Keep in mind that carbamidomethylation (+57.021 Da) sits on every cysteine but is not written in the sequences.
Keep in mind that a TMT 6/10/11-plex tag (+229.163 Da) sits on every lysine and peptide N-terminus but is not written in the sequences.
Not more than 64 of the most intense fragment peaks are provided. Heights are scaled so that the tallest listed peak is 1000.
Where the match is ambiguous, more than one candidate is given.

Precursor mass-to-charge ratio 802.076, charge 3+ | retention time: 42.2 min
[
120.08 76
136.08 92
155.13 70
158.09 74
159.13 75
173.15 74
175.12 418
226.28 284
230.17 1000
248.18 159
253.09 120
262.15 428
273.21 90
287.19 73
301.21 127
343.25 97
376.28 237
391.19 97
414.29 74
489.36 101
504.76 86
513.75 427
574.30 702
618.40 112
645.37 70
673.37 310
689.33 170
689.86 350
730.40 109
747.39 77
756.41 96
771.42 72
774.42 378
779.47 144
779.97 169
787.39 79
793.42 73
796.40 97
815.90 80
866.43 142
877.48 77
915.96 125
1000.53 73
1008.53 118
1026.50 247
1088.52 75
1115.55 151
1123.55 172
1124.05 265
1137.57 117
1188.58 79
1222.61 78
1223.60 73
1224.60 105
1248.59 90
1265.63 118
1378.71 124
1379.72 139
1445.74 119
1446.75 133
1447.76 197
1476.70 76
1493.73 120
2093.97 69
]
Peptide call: GTADVTHDLQEMKEESR
How sure: 99%
Chemical formula: C94[13C]8H168N26[15N]2O36S
Monoisotopic mass: 2403.2106 Da
Explained intensity: 61%
Bond coverage: 12 of 16
Assigned peaks:
[
120.08 76 unassigned
136.08 92 unassigned
155.13 70 unassigned
158.09 74 y1-NH3
159.13 75 unassigned
173.15 74 unassigned
175.12 418 y1
226.28 284 unassigned
230.17 1000 tag ion
248.18 159 unassigned
253.09 120 internal-HD
262.15 428 y2
273.21 90 unassigned
287.19 73 b1
301.21 127 unassigned
343.25 97 unassigned
376.28 237 unassigned
391.19 97 y3
414.29 74 unassigned
489.36 101 unassigned
504.76 86 y6(2+)
513.75 427 b8(2+)
574.30 702 b4
618.40 112 unassigned
645.37 70 a5
673.37 310 b5
689.33 170 unassigned
689.86 350 y9(2+)
730.40 109 unassigned
747.39 77 unassigned
756.41 96 b6-H2O
771.42 72 unassigned
774.42 378 b6
779.47 144 unassigned
779.97 169 unassigned
787.39 79 unassigned
793.42 73 unassigned
796.40 97 prec-NH3(3+)
815.90 80 y11(2+)
866.43 142 y12(2+)
877.48 77 unassigned
915.96 125 y13(2+)
1000.53 73 unassigned
1008.53 118 y6
1026.50 247 b8
1088.52 75 unassigned
1115.55 151 b16(2+)
1123.55 172 unassigned
1124.05 265 unassigned
1137.57 117 y7
1188.58 79 unassigned
1222.61 78 unassigned
1223.60 73 unassigned
1224.60 105 unassigned
1248.59 90 y8-NH3
1265.63 118 y8
1378.71 124 y9
1379.72 139 y9+i
1445.74 119 unassigned
1446.75 133 unassigned
1447.76 197 unassigned
1476.70 76 y10-NH3
1493.73 120 y10
2093.97 69 unassigned
]

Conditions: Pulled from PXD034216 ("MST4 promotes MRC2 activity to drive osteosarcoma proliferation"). Source species: Homo sapiens. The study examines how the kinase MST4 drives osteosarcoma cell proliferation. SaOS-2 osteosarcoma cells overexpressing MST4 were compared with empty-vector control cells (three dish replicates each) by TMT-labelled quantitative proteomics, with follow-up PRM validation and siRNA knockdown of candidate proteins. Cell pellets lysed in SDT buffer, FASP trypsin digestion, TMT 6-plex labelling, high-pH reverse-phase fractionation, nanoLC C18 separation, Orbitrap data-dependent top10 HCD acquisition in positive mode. Experimental condition: strain: SaOS-2; material: osteosarcoma cells; tmt mix: MST4 overexpression and empty vector control, three replicates each. Protease: trypsin. MS instrument: Orbitrap Fusion | fragmentation: HCD.